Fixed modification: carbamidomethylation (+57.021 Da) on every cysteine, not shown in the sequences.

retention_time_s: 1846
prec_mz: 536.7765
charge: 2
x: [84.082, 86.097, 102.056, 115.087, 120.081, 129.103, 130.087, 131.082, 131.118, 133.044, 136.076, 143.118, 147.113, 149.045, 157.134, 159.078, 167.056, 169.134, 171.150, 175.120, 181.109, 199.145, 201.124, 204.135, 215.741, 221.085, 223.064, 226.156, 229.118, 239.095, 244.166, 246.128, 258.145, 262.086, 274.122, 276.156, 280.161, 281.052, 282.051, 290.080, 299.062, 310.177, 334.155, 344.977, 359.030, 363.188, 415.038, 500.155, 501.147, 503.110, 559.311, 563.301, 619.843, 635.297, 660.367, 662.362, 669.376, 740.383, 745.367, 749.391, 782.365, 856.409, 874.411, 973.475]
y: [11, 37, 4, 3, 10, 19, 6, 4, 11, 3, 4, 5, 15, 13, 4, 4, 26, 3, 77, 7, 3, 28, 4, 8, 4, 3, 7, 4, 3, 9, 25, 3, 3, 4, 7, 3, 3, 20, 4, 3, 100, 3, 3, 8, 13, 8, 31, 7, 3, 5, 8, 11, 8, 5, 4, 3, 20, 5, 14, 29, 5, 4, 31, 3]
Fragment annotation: y1 at 147.113, y2 at 244.166, y7 at 745.367, y8 at 874.411, y9 at 973.475, b2 at 199.145, y1-H2O at 129.103, y1-NH3 at 130.087, y2-H2O at 226.156, b3-H2O at 310.177, a2 at 171.150, Imm-K-NH3 at 84.082, Imm-L/I at 86.097, Imm-E at 102.056, Imm-C(cam) at 133.044
Best hit: VVEGCNGLPK
Probability: 0.99
Mods: only the fixed ones
Chemical formula: C45H77N13O15S
Calculated mass: 1071.5383 Da
Intensity explained: 38%
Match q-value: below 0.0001
Species: Ectocarpus siliculosus

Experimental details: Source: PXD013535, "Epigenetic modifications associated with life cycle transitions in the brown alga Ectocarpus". Species of origin: Ectocarpus siliculosus. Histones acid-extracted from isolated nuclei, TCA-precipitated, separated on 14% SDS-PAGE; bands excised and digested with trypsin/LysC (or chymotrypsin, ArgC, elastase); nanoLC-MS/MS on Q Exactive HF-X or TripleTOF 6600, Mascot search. Proteins were proteolysed with trypsin. Acquired on Q Exactive HF-X with HCD.